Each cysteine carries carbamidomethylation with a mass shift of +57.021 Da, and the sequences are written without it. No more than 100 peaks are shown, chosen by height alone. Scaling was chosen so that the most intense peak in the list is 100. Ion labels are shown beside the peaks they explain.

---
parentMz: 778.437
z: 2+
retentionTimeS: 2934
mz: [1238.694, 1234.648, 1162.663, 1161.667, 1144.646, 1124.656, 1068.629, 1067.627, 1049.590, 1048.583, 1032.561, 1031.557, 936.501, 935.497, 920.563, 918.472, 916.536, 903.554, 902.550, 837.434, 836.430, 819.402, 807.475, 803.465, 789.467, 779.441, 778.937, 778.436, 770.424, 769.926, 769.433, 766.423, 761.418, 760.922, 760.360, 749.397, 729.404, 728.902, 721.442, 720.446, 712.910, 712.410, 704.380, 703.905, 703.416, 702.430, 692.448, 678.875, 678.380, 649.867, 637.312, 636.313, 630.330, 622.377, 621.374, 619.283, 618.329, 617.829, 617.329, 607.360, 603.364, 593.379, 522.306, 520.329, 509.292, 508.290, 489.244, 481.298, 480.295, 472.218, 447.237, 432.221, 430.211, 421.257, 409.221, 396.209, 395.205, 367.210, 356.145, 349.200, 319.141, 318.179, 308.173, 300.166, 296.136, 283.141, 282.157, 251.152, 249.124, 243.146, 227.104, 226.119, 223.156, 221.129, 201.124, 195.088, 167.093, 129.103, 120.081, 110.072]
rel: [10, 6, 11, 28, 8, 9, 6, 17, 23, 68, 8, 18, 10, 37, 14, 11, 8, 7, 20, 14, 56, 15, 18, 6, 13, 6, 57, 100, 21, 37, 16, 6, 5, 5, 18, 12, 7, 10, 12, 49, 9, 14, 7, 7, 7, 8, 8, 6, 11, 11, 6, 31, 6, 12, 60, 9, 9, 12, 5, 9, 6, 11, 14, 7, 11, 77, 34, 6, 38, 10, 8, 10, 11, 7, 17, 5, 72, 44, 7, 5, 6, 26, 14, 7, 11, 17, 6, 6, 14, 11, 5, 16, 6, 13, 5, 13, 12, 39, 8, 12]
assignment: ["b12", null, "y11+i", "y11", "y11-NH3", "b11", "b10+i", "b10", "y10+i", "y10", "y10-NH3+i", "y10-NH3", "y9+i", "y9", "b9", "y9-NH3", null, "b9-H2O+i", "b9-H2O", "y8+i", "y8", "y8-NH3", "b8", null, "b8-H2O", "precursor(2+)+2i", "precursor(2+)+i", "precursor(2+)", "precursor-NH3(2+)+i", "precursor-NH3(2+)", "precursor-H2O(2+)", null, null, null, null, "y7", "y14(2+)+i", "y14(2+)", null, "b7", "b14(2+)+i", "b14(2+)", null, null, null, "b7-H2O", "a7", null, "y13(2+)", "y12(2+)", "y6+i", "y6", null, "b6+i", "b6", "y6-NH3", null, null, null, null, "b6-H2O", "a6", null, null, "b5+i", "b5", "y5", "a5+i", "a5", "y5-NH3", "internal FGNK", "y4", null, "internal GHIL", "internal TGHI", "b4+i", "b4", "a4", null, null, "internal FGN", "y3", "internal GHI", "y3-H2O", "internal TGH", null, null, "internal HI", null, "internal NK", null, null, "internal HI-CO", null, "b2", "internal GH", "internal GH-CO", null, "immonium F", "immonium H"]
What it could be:
#1 VTGHILVSLFGNKGN	very strong, 99%
Mods: none; Molecular formula: C70H114N20O20; Backbone bonds with an ion: 13 of 14; Protein's organism: Homo sapiens

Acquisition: Source organism: Homo sapiens. Spectra were acquired by HCD fragmentation.